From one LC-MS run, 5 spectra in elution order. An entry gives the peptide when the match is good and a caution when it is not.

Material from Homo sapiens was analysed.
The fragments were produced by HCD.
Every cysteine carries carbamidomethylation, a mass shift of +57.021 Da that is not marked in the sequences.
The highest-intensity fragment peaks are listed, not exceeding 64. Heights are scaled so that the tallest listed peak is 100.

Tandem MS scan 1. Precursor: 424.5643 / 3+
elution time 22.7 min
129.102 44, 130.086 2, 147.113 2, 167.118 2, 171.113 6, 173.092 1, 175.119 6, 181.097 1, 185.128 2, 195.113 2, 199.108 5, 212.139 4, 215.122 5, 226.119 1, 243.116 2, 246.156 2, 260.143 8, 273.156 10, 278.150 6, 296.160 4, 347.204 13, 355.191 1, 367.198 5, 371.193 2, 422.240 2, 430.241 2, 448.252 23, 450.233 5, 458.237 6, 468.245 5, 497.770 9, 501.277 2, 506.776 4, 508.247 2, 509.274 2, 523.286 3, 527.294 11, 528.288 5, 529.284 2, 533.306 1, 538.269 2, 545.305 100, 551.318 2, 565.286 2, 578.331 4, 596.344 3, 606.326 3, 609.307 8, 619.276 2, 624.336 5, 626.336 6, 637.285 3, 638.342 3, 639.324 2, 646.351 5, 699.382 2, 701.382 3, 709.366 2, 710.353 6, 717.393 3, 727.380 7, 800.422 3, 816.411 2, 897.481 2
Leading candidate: MKPPTATPTTAR (95%)
Theoretical neutral mass: 1270.6704 Da
Explained intensity: 70%
Bond coverage: 8 of 11
Organism: Homo sapiens
Annotated peaks:
129.102 44 <none>, 130.086 2 <none>, 147.113 2 <none>, 167.118 2 <internal-PP-CO>, 171.113 6 <internal-PT-CO>, 173.092 1 <internal-TA>, 175.119 6 <y1>, 181.097 1 <internal-PT-H2O>, 185.128 2 <none>, 195.113 2 <internal-PP>, 199.108 5 <internal-PT>, 212.139 4 <none>, 215.122 5 <none>, 226.119 1 <none>, 243.116 2 <b2-NH3>, 246.156 2 <y2>, 260.143 8 <b2>, 273.156 10 <y5 2+>, 278.150 6 <b5 2+>, 296.160 4 <internal-PPT>, 347.204 13 <y3>, 355.191 1 <b7-H2O 2+>, 367.198 5 <internal-PPTA>, 371.193 2 <internal-PTAT>, 422.240 2 <none>, 430.241 2 <y4-H2O>, 448.252 23 <y4>, 450.233 5 <none>, 458.237 6 <none>, 468.245 5 <internal-PPTAT>, 497.770 9 <y10-H2O 2+>, 501.277 2 <none>, 506.776 4 <y10 2+>, 508.247 2 <none>, 509.274 2 <none>, 523.286 3 <none>, 527.294 11 <y5-H2O>, 528.288 5 <none>, 529.284 2 <none>, 533.306 1 <none>, 538.269 2 <b5-NH3>, 545.305 100 <y5>, 551.318 2 <none>, 565.286 2 <none>, 578.331 4 <none>, 596.344 3 <none>, 606.326 3 <none>, 609.307 8 <b6-NH3>, 619.276 2 <none>, 624.336 5 <none>, 626.336 6 <b6>, 637.285 3 <none>, 638.342 3 <none>, 639.324 2 <none>, 646.351 5 <y6>, 699.382 2 <y7-H2O>, 701.382 3 <none>, 709.366 2 <b7-H2O>, 710.353 6 <b7-NH3>, 717.393 3 <y7>, 727.380 7 <b7>, 800.422 3 <y8-H2O>, 816.411 2 <none>, 897.481 2 <y9-H2O>

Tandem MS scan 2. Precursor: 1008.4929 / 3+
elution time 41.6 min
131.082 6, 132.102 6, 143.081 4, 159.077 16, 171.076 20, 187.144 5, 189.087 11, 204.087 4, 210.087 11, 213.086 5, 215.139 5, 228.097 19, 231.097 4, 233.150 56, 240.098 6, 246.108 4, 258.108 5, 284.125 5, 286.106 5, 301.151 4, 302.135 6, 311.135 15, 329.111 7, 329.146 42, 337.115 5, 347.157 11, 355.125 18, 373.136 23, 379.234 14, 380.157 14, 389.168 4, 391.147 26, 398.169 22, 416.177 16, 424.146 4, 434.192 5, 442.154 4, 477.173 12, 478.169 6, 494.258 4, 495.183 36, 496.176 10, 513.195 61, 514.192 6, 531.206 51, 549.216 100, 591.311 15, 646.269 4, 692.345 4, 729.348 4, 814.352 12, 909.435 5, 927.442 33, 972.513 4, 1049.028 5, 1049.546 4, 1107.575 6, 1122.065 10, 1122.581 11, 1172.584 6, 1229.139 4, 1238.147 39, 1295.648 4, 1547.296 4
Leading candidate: ASSTSDPPALPDSTEAKPHITEVTASAETL (90%)
Theoretical neutral mass: 3022.4619 Da
Explained intensity: 58%
Bond coverage: 11 of 29
Organism: Homo sapiens
Annotated peaks:
131.082 6 <a2>, 132.102 6 <y1>, 143.081 4 <none>, 159.077 16 <b2>, 171.076 20 <internal-ST-H2O>, 187.144 5 <none>, 189.087 11 <internal-ST>, 204.087 4 <none>, 210.087 11 <none>, 213.086 5 <internal-DP>, 215.139 5 <y2-H2O>, 228.097 19 <b3-H2O>, 231.097 4 <internal-TE>, 233.150 56 <y2>, 240.098 6 <none>, 246.108 4 <b3>, 258.108 5 <none>, 284.125 5 <internal-TEA-H2O>, 286.106 5 <none>, 301.151 4 <none>, 302.135 6 <internal-TEA>, 311.135 15 <none>, 329.111 7 <none>, 329.146 42 <b4-H2O>, 337.115 5 <none>, 347.157 11 <b4>, 355.125 18 <none>, 373.136 23 <none>, 379.234 14 <internal-PPAL>, 380.157 14 <none>, 389.168 4 <internal-STEA>, 391.147 26 <internal-STSD>, 398.169 22 <none>, 416.177 16 <b5-H2O>, 424.146 4 <none>, 434.192 5 <b5>, 442.154 4 <none>, 477.173 12 <none>, 478.169 6 <none>, 494.258 4 <internal-PALPD>, 495.183 36 <none>, 496.176 10 <none>, 513.195 61 <none>, 514.192 6 <none>, 531.206 51 <b6-H2O>, 549.216 100 <b6>, 591.311 15 <internal-PPALPD>, 646.269 4 <b7>, 692.345 4 <y7>, 729.348 4 <none>, 814.352 12 <b9>, 909.435 5 <b10-H2O>, 927.442 33 <b10>, 972.513 4 <none>, 1049.028 5 <y20 2+>, 1049.546 4 <none>, 1107.575 6 <none>, 1122.065 10 <none>, 1122.581 11 <none>, 1172.584 6 <none>, 1229.139 4 <y24-H2O 2+>, 1238.147 39 <none>, 1295.648 4 <y25 2+>, 1547.296 4 <none>

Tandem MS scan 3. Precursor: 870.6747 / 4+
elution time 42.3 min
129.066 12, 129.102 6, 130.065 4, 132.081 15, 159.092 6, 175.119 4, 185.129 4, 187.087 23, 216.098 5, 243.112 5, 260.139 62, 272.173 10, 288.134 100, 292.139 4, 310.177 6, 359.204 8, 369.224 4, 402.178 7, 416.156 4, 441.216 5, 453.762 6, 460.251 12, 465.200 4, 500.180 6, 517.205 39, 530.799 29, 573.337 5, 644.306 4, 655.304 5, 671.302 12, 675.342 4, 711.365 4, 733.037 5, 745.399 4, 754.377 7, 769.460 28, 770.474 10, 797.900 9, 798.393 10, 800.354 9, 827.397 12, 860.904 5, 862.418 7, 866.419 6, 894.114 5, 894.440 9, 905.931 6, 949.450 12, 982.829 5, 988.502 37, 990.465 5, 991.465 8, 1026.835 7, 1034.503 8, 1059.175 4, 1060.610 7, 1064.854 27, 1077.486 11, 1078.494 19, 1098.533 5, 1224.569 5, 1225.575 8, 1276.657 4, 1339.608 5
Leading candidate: (carb)-DEIIQGTQKNLDNDEQSLHKEQDQLDINR (45%)
Annotated peaks:
129.066 12 <none>, 129.102 6 <none>, 130.065 4 <none>, 132.081 15 <none>, 159.092 6 <none>, 175.119 4 <y1>, 185.129 4 <none>, 187.087 23 <none>, 216.098 5 <none>, 243.112 5 <none>, 260.139 62 <none>, 272.173 10 <none>, 288.134 100 <none>, 292.139 4 <none>, 310.177 6 <none>, 359.204 8 <none>, 369.224 4 <none>, 402.178 7 <none>, 416.156 4 <none>, 441.216 5 <none>, 453.762 6 <none>, 460.251 12 <none>, 465.200 4 <none>, 500.180 6 <none>, 517.205 39 <none>, 530.799 29 <none>, 573.337 5 <none>, 644.306 4 <none>, 655.304 5 <none>, 671.302 12 <none>, 675.342 4 <none>, 711.365 4 <none>, 733.037 5 <none>, 745.399 4 <none>, 754.377 7 <none>, 769.460 28 <none>, 770.474 10 <none>, 797.900 9 <none>, 798.393 10 <none>, 800.354 9 <none>, 827.397 12 <none>, 860.904 5 <none>, 862.418 7 <none>, 866.419 6 <p-NH3 4+>, 894.114 5 <y22 3+>, 894.440 9 <none>, 905.931 6 <none>, 949.450 12 <none>, 982.829 5 <none>, 988.502 37 <none>, 990.465 5 <none>, 991.465 8 <none>, 1026.835 7 <none>, 1034.503 8 <none>, 1059.175 4 <none>, 1060.610 7 <none>, 1064.854 27 <y27 3+>, 1077.486 11 <none>, 1078.494 19 <none>, 1098.533 5 <none>, 1224.569 5 <none>, 1225.575 8 <none>, 1276.657 4 <none>, 1339.608 5 <none>

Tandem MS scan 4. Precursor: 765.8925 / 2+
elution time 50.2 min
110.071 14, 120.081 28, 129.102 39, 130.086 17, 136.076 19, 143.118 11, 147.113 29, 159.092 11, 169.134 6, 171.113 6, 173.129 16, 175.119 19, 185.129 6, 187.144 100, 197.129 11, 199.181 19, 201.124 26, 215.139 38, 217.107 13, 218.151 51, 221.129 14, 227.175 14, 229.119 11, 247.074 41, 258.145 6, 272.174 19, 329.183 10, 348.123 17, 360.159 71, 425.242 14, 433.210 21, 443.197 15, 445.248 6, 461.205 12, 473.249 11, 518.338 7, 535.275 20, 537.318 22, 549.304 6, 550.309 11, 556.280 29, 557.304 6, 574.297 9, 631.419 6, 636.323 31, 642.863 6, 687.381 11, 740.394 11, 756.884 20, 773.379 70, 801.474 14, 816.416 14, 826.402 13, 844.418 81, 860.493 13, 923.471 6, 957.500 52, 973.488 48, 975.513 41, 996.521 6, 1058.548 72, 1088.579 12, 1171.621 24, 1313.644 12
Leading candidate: MDILTLAHTSTEAK (90%)
Theoretical neutral mass: 1529.7759 Da
Explained intensity: 68%
Bond coverage: 10 of 13
Organism: Homo sapiens
Annotated peaks:
110.071 14 <imm. H>, 120.081 28 <none>, 129.102 39 <y1-H2O>, 130.086 17 <y1-NH3>, 136.076 19 <none>, 143.118 11 <none>, 147.113 29 <y1>, 159.092 11 <none>, 169.134 6 <none>, 171.113 6 <none>, 173.129 16 <none>, 175.119 19 <none>, 185.129 6 <internal-LA>, 187.144 100 <internal-LT-CO>, 197.129 11 <internal-LT-H2O>, 199.181 19 <internal-IL-CO>, 201.124 26 <y2-NH3>, 215.139 38 <internal-LT>, 217.107 13 <none>, 218.151 51 <y2>, 221.129 14 <none>, 227.175 14 <internal-IL>, 229.119 11 <internal-DI>, 247.074 41 <b2>, 258.145 6 <none>, 272.174 19 <none>, 329.183 10 <y3-H2O>, 348.123 17 <none>, 360.159 71 <b3>, 425.242 14 <none>, 433.210 21 <none>, 443.197 15 <none>, 445.248 6 <a4>, 461.205 12 <none>, 473.249 11 <b4>, 518.338 7 <none>, 535.275 20 <y5>, 537.318 22 <none>, 549.304 6 <none>, 550.309 11 <none>, 556.280 29 <b5-H2O>, 557.304 6 <none>, 574.297 9 <b5>, 631.419 6 <none>, 636.323 31 <y6>, 642.863 6 <y12 2+>, 687.381 11 <b6>, 740.394 11 <b7-H2O>, 756.884 20 <p-H2O 2+>, 773.379 70 <y7>, 801.474 14 <none>, 816.416 14 <none>, 826.402 13 <y8-H2O>, 844.418 81 <y8>, 860.493 13 <none>, 923.471 6 <none>, 957.500 52 <y9>, 973.488 48 <none>, 975.513 41 <none>, 996.521 6 <b9>, 1058.548 72 <y10>, 1088.579 12 <none>, 1171.621 24 <y11>, 1313.644 12 <b12>

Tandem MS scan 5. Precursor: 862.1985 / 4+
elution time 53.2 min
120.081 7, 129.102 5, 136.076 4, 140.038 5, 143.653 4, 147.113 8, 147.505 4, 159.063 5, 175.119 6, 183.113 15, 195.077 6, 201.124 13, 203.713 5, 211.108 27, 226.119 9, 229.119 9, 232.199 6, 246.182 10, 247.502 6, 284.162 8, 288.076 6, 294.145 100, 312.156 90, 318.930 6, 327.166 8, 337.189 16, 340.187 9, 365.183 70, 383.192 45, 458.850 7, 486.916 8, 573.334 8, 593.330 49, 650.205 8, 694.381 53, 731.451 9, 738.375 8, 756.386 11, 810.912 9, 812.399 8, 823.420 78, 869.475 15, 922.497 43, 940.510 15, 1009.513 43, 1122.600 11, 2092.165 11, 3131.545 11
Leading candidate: APGATTLSGALVTVSRNPLEETSALSVETPSYVK (90%)
Theoretical neutral mass: 3444.7988 Da
Explained intensity: 40%
Bond coverage: 11 of 33
Organism: Homo sapiens
Annotated peaks:
120.081 7 <none>, 129.102 5 <y1-H2O>, 136.076 4 <imm. Y>, 140.038 5 <none>, 143.653 4 <none>, 147.113 8 <y1>, 147.505 4 <none>, 159.063 5 <none>, 175.119 6 <none>, 183.113 15 <none>, 195.077 6 <none>, 201.124 13 <none>, 203.713 5 <none>, 211.108 27 <none>, 226.119 9 <b3>, 229.119 9 <none>, 232.199 6 <none>, 246.182 10 <y2>, 247.502 6 <none>, 284.162 8 <none>, 288.076 6 <none>, 294.145 100 <none>, 312.156 90 <none>, 318.930 6 <none>, 327.166 8 <internal-PGAT>, 337.189 16 <none>, 340.187 9 <internal-PLE>, 365.183 70 <none>, 383.192 45 <none>, 458.850 7 <none>, 486.916 8 <none>, 573.334 8 <none>, 593.330 49 <y5>, 650.205 8 <none>, 694.381 53 <y6>, 731.451 9 <none>, 738.375 8 <b9-H2O>, 756.386 11 <b9>, 810.912 9 <none>, 812.399 8 <none>, 823.420 78 <y7>, 869.475 15 <none>, 922.497 43 <y8>, 940.510 15 <b11>, 1009.513 43 <y9>, 1122.600 11 <y10>, 2092.165 11 <none>, 3131.545 11 <none>